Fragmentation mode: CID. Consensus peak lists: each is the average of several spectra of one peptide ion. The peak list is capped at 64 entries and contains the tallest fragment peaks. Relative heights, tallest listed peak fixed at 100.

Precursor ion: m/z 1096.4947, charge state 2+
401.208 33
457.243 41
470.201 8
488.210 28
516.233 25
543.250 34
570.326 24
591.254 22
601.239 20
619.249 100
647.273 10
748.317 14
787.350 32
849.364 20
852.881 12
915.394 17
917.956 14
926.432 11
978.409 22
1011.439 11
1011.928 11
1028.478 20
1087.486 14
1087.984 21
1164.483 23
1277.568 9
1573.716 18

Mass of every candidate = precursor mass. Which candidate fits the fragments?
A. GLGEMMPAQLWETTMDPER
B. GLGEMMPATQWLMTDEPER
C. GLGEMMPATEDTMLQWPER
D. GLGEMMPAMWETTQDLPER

Choice A, GLGEMMPAQLWETTMDPER. Number of matched b and y ions: 16 for A, 7 for B, 7 for C and 7 for D.

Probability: 99%
Peaks accounted for: 401.208 is y3+ +PER; 516.233 is y4+ +D; 647.273 is y5+ +M; 748.317 is y6+ +T; 849.364 is y7+ +T; 978.409 is y8+ +E; 1164.483 is y9+ +W; 1277.568 is y10+ +L; 1573.716 is y13+ +PAQ; 852.881 is y14++ +M; 1011.439 is y17++ +GEM; 488.210 is b5+; 619.249 is b6+ +M; 787.350 is b8+ +PA; 915.394 is b9+ +Q; 1028.478 is b10+ +L; 470.201 is b5-H2O+; 601.239 is b6-H2O+; 591.254 is a6+; 1087.486 is p-H2O++; 1087.984 is p-NH3++; 1011.928 is y17++ iso1